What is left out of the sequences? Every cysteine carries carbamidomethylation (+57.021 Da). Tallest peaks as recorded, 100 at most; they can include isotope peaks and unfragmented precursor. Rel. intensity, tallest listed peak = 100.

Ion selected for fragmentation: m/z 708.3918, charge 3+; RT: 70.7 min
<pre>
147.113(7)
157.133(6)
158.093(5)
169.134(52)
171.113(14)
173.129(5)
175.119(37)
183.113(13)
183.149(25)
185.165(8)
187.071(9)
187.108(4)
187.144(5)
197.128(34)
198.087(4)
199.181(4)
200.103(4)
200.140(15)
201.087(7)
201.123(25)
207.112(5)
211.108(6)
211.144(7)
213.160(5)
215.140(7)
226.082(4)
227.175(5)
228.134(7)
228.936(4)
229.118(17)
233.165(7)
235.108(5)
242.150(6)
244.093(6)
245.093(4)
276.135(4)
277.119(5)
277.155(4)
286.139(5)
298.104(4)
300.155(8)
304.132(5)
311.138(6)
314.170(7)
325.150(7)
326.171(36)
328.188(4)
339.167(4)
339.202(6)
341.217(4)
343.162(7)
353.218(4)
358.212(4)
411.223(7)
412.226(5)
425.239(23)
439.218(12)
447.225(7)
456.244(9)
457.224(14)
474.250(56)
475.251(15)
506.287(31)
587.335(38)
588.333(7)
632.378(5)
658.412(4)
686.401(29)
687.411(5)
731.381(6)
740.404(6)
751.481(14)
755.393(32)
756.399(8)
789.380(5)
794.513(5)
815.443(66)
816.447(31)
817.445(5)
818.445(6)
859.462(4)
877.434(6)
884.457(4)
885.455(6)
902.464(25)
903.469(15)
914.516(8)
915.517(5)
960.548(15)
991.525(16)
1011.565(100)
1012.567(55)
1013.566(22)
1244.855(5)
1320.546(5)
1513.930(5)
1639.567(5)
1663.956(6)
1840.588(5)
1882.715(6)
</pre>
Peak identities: 175.119: y1+; 474.250: y4+; 587.335: y5+; 686.401: y6+; 815.443: y7+; 914.516: y8+; 1011.565: y9+; 506.287: y9++; 228.134: b2+; 343.162: b3+; 456.244: b4+; 755.393: b7+; 902.464: b8+; 158.093: y1-NH3+; 457.224: y4-NH3+; 740.404: y13-H2O++; 211.108: b2-NH3+; 325.150: b3-H2O+; 439.218: b4-NH3+; 884.457: b8-H2O+; 200.140: a2+; 169.134: internal PV-CO; 171.113: internal LG; 183.149: internal PL-CO; 185.165: internal VI-CO; 187.071: internal GE; 197.128: internal PV; 199.181: internal IL-CO; 201.123: internal DI-CO; 211.144: internal PL; 213.160: internal VI; 227.175: internal IL; 229.118: internal DI; 277.119: internal EF; 300.155: internal LGE; 326.171: internal PVE; 328.188: internal VDI; 358.212: internal FPL; 425.239: internal PVEV; 447.225: internal LGEF; 475.251: y4+ M+1; 588.333: y5+ M+1; 687.411: y6+ M+1; 756.399: b7+ M+1; 816.447: y7+ M+1; 817.445: y7+ M+2; 903.469: b8+ M+1; 915.517: y8+ M+1; 1012.567: y9+ M+1; 1013.566: y9+ M+2
Possible identities:
  QVDILGEFPLPVEVIPMAR (confidence 0.99)
Mods: none; Monoisotopic mass: 2122.1496 Da; Precursor error: +1.8 ppm; Backbone bonds with an ion: 12 of 18; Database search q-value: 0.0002; Organism: Aliivibrio salmonicida; Residues the ladder does not order: Q1-V2, L5-E7, P9-L10, P16-A18

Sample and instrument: The origin of the sample is Aliivibrio salmonicida LFI1238. The sample was digested using trypsin. Which instrument and fragmentation? Q Exactive and HCD.